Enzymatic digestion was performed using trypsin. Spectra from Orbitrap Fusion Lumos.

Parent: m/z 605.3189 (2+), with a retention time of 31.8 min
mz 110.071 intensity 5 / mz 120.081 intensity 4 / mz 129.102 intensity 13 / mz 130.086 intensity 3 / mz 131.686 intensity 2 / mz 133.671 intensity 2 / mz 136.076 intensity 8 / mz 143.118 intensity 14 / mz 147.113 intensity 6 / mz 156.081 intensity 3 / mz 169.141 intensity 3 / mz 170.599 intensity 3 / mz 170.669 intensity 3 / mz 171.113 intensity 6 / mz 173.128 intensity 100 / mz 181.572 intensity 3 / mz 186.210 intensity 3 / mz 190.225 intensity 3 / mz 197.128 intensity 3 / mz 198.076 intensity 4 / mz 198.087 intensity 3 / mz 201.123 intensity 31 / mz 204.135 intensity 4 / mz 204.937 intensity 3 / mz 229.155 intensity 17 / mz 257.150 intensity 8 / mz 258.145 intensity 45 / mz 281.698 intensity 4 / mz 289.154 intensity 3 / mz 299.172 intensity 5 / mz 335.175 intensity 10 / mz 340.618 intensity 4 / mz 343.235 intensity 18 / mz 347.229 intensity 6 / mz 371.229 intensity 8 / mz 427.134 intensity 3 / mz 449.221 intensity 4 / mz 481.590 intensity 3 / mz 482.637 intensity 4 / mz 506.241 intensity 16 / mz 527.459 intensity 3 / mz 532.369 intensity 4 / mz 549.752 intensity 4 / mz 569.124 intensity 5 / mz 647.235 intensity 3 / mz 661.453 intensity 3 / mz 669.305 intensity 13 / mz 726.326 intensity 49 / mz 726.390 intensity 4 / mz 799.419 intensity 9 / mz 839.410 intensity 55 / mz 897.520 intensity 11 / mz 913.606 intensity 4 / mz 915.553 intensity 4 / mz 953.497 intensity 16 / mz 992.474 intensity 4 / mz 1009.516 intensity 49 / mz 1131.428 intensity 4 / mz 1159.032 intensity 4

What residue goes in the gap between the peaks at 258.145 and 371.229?
A gap of 113.084 fits leucine or isoleucine (L/I), residue mass 113.084.

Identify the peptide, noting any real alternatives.
TVGIIGYGNMGK, probability 0.99

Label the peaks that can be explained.
129.102 y1-18
130.086 y1-17
136.076 imm Y
143.118 int(GI-28)
147.113 y1
171.113 int(GI)
173.128 a2
201.123 b2
204.135 y2
258.145 b3
335.175 y3
343.235 a4
371.229 b4
449.221 y4
506.241 y5
669.305 y6
726.326 y7
839.410 y8
1009.516 y10

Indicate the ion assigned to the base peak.
Ion a2 is the peak at m/z 173.128: the first 2 residues (TV), charge 1+, minus CO.